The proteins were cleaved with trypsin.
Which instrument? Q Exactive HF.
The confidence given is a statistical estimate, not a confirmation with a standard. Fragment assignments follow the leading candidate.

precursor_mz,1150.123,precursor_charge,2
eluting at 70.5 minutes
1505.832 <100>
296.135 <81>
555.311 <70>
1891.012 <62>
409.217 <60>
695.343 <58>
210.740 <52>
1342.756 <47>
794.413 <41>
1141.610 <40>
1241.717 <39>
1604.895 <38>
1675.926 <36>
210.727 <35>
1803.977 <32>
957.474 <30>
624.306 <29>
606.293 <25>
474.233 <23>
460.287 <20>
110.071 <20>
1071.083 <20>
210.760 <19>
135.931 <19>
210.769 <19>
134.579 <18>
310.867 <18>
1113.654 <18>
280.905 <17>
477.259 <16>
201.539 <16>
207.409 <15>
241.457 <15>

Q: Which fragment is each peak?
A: 460.287 is y4, 1113.654 is y10, 1241.717 is y11 +Q, 1342.756 is y12 +T, 1505.832 is y13 +Y, 1604.895 is y14 +V, 1675.926 is y15 +A, 1803.977 is y16 +Q, 1891.012 is y17 +S, 1071.083 is y19^2+ +HL, 296.135 is b3 +TGH, 409.217 is b4 +L, 624.306 is b6 +SQ, 695.343 is b7 +A, 794.413 is b8 +V, 957.474 is b9 +Y, 606.293 is b6-H2O, 1141.610 is parent-NH3^2+, 110.071 is imm H

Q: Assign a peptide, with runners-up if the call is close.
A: TGHLSQAVYTQQAVEILTALR (confidence 99%)

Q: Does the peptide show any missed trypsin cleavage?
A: No site was missed.